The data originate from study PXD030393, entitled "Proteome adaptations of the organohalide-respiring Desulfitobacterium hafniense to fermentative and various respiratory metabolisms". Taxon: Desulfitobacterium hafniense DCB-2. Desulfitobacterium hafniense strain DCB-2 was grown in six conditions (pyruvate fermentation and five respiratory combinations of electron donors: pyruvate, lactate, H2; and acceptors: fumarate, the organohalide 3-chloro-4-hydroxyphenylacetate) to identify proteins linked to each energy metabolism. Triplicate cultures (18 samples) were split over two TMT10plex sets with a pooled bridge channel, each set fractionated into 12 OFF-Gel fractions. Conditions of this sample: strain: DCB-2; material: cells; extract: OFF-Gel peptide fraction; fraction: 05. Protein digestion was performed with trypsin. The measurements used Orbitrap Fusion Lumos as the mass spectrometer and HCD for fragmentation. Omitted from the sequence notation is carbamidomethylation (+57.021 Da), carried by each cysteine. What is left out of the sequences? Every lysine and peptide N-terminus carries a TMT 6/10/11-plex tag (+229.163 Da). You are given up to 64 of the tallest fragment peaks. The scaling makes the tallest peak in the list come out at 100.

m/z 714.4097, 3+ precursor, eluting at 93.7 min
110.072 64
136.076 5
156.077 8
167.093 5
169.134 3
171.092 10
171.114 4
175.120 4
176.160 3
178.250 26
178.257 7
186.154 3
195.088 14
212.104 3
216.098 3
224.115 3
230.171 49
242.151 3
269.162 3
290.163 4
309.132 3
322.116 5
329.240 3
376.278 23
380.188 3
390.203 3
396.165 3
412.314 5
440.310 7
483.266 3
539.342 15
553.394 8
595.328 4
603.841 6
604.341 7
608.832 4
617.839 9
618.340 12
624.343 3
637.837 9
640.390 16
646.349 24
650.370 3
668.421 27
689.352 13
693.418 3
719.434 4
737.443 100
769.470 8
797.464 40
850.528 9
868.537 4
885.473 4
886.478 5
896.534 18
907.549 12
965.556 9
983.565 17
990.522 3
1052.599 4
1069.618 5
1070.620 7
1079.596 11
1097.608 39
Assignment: PILDEVSNHGIPTYK
Est. probability: 99%
Not ruled out: none close
Modified residues: only the fixed ones
Elemental formula: C92[13C]8H159N21[15N]2O28
Calculated mass: 2140.1934 Da
Precursor mass error: +6.5 ppm
Explained intensity: 79%
Bonds covered: 13 of 14
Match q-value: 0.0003
Source protein: HTH OST-type domain-containing protein (Dhaf_2652, B8FW66)
Protein positions: 23-37
Organism: Desulfitobacterium hafniense
Neutral mass: 2140.207 Da
Marked peaks: y4 737.443 | imm H 110.072 | cleaved tag 230.171 | b5 797.464 | b8 1097.608 | b4 668.421 | b10++ 646.349 | y1 376.278 | b6 896.534 | b7 983.565 | y3 640.390 | y2 539.342 | HG internal 195.088 | b9++ iso1 618.340 | y6 907.549 | b8-H2O 1079.596 | b7-H2O 965.556 | y5 850.528 | b9++ 617.839 | b10-NH3++ 637.837 | a5 769.470 | b3 553.394 | b2 440.310 | a8 iso1 1070.620 | imm Y 136.076 | HG-CO internal 167.093 | a8 1069.618 | a2 412.314 | y4-H2O 719.434 | b9-H2O++ 608.832 | a6 868.537 | GI internal 171.114 | SNHG internal 396.165 | NHG internal 309.132